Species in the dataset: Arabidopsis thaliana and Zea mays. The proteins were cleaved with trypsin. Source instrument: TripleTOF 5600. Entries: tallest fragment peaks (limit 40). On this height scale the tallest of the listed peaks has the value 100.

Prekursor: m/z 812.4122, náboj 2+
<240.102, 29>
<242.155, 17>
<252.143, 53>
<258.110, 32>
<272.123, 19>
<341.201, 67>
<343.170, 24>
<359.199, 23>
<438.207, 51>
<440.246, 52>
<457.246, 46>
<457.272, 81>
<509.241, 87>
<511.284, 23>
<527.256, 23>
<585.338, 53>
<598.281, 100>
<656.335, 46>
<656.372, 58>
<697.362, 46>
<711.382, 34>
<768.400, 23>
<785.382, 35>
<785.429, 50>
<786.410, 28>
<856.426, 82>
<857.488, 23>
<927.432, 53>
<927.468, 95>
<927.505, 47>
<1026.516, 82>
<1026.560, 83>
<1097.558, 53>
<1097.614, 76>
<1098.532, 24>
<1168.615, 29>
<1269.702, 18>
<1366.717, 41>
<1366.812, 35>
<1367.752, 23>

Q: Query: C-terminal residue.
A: Arginine, R.

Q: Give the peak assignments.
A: 457.246 y4, 656.335 y6 +AQ, 785.382 y7 +E, 856.426 y8 +A, 927.468 y9 +A, 1026.516 y10 +V, 1097.558 y11 +A, 1168.615 y12 +A, 1269.702 y13 +T, 1366.717 y14 +P, 258.110 b2 +[Acetyl]-SQ, 527.256 b5 +PTA, 598.281 b6 +A, 697.362 b7 +V, 768.400 b8 +A, 343.170 y3-NH3, 240.102 b2-H2O, 438.207 b4-H2O, 509.241 b5-H2O, 242.155 internal AAV, 272.123 internal AAE, 440.246 internal PTAAV, 511.284 internal PTAAVA

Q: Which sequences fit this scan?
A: [Acetyl]-SQPTAAVAAEAQPQGR, very strong

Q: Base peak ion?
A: The signal at m/z 598.281 corresponds to b6, namely the first 6 residues (SQPTAA), charge 1+.

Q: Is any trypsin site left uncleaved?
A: None.

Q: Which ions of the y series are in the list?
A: y4, y6, y7, y8, y9, y10, y11, y12, y13 and y14.